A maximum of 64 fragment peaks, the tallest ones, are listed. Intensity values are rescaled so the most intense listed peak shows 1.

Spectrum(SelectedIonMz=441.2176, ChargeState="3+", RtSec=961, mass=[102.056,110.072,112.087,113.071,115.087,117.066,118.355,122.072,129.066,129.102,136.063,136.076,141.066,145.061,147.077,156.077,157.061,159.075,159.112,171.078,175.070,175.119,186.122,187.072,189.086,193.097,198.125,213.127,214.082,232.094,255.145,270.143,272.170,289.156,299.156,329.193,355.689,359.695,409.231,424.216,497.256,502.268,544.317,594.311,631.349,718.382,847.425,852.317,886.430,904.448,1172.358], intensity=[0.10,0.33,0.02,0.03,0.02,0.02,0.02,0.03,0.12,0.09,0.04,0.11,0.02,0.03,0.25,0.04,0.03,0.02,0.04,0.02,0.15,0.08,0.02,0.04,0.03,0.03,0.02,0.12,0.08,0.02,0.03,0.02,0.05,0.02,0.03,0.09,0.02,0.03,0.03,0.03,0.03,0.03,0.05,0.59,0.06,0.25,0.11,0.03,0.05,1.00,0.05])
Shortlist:
* SSGSVGESSSKGPR: 99%
Modified residues: none; Error: +3.0 ppm; Explained intensity: 58%; Bond coverage: 11 of 13; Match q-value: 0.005; Organism: Homo sapiens; Residues the ladder does not order: S10-K11
Fragment matches: 102.056 imm. E, 112.087 imm. R-17, 117.066 SG-28 internal, 145.061 SG internal, 147.077 a2, 157.061 b2-18, 159.075 GE-28 internal, 175.070 b2, 175.119 y1, 186.122 KG internal, 187.072 GE internal, 214.082 b3-18, 232.094 b3, 255.145 y2-17, 272.170 y2, 329.193 y3, 359.695 y7^2, 424.216 y8^2, 502.268 y10^2, 544.317 y5, 631.349 y6, 718.382 y7, 847.425 y8, 886.430 y9-18, 904.448 y9

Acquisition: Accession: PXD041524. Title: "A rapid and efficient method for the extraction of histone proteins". The sample analysed here came from Saccharomyces cerevisiae. The study develops a filter-aided sample preparation method using acidified ethanol to extract histones from yeast and mammalian cells, aiming to preserve histone integrity and prevent H3 N-terminal clipping. Histone modifications are then profiled by LC-MS/MS, including in fungal clinical isolates available in small amounts. The proteins had been digested by trypsin. Note that the instrument was Q Exactive HF.